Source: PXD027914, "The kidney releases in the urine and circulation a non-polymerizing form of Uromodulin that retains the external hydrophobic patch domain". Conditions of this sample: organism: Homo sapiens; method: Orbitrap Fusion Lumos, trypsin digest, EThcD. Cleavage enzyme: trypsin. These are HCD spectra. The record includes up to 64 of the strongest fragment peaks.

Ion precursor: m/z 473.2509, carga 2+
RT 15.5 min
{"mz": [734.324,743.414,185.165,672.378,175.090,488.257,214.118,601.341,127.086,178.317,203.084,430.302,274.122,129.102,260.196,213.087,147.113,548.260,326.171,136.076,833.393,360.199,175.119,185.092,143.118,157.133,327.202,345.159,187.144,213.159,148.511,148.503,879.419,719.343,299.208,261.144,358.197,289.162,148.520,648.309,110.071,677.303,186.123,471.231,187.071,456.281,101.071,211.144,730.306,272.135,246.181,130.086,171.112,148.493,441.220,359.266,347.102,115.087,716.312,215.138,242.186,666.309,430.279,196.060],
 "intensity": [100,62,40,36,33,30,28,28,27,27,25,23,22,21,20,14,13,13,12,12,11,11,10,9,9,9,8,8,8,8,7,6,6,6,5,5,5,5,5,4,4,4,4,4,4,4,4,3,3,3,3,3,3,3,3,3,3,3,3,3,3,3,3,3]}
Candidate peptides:
#1 AMAALQANR: 50%
#2 AMAAIQANR: 50%
I/L variants: identical fragment masses.
Observed mass: 944.487 Da
Labelled peaks for the first candidate: 101.071 is imm. Q, 175.090 is a2, 175.119 is y1, 203.084 is b2, 272.135 is y2-NH3, 274.122 is b3, 289.162 is y2, 345.159 is b4, 360.199 is y3, 471.231 is y4-NH3, 488.257 is y4, 601.341 is y5, 672.378 is y6, 743.414 is y7
Apparently also in the isolation window: LVGEC(+57.02)VNR, charge 2, m/z 473.74; its peaks: 213.159 is b2, 548.260 is y4, 677.303 is y5, 734.324 is y6, 833.393 is y7